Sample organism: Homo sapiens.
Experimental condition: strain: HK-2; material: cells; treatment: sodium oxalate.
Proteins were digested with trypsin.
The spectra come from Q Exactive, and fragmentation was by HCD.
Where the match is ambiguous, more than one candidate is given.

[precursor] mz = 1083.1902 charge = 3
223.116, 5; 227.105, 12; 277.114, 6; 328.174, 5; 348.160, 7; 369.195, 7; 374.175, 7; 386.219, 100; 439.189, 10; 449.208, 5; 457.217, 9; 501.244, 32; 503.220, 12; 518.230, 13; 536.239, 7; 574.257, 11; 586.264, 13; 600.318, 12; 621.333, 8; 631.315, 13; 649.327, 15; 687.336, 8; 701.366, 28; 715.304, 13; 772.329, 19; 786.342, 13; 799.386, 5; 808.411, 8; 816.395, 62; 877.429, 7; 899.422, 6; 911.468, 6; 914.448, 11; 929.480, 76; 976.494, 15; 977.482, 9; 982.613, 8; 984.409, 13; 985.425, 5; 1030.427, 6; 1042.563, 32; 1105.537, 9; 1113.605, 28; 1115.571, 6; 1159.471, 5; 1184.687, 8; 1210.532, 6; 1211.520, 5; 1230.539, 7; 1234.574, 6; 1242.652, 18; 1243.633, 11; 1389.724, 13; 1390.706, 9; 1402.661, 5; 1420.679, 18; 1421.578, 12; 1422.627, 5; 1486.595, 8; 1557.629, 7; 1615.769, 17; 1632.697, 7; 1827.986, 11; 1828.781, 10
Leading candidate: SLGYDLPMVEEGEPDPEFEAILDTVDPNR (prob. 99%)
Precursor mass error: +17.6 ppm
Explained intensity: 71%
Bond coverage: 18 of 28
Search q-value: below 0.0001
Precursor neutral mass: 3246.549 Da
Peak labels:
386.219: y3 +PNR
501.244: y4 +D
600.318: y5 +V
701.366: y6 +T
816.395: y7 +D
929.480: y8 +L
1042.563: y9 +I
1113.605: y10 +A
1242.652: y11 +E
1389.724: y12 +F
808.411: y14 2+ +PE
914.448: y16 2+ +PD
536.239: b5
649.327: b6 +L
877.429: b8 +PM
976.494: b9 +V
1105.537: b10 +E
1234.574: b11 +E
369.195: y3-NH3
911.468: y8-H2O
518.230: b5-H2O
631.315: b6-H2O
621.333: a6
227.105: internal-EP
328.174: internal-PMV
348.160: internal-FEA
374.175: internal-PEF
439.189: internal-EPDP
449.208: internal-LGYD
457.217: internal-DLPM
503.220: internal-PEFE
574.257: internal-PEFEA
586.264: internal-PMVEE
715.304: internal-PDPEFE